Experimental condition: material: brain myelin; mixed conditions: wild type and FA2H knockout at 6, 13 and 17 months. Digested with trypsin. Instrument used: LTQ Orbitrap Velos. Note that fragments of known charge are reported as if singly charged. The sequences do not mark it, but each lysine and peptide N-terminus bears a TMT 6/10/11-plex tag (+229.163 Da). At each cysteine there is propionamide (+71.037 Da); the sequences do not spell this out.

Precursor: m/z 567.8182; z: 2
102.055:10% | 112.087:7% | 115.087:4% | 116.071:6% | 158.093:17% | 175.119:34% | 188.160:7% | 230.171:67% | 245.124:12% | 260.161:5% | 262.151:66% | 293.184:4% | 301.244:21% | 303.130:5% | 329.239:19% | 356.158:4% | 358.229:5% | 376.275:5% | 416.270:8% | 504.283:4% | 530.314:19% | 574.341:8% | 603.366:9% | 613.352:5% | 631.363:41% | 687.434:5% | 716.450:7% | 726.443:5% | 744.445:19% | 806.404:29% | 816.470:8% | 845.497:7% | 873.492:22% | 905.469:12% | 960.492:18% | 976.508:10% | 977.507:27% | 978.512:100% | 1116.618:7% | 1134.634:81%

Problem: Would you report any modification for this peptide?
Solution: Modifications to report: none.

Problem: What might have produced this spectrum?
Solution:
1. VSNTLESR (confidence 99%)

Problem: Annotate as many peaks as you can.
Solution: 102.055 Imm-E | 112.087 Imm-R-NH3 | 158.093 y1-NH3 | 175.119 y1 | 230.171 cleaved tag | 245.124 y2-NH3 | 262.151 y2 | 301.244 a1 | 303.130 internal SNT | 329.239 b1 | 416.270 b2 | 504.283 y4 | 530.314 b3 | 603.366 a4 | 613.352 b4-H2O | 631.363 b4 | 716.450 a5 | 726.443 b5-H2O | 744.445 b5 | 806.404 y7 | 845.497 a6 | 873.492 b6 | 1134.634 precursor

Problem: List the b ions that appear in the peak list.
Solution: b1, b2, b3, b4, b5 and b6.

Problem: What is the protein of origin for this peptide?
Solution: V-type proton ATPase subunit E 1 (Atp6v1e1, P50518), residues 192 to 199 (other genes whose proteins hold it: 1).

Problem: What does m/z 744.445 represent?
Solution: Ion: b5. m/z: 744.445. Corresponds to the first 5 residues (VSNTL), charge 1+.

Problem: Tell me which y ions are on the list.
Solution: y1, y2, y4 and y7.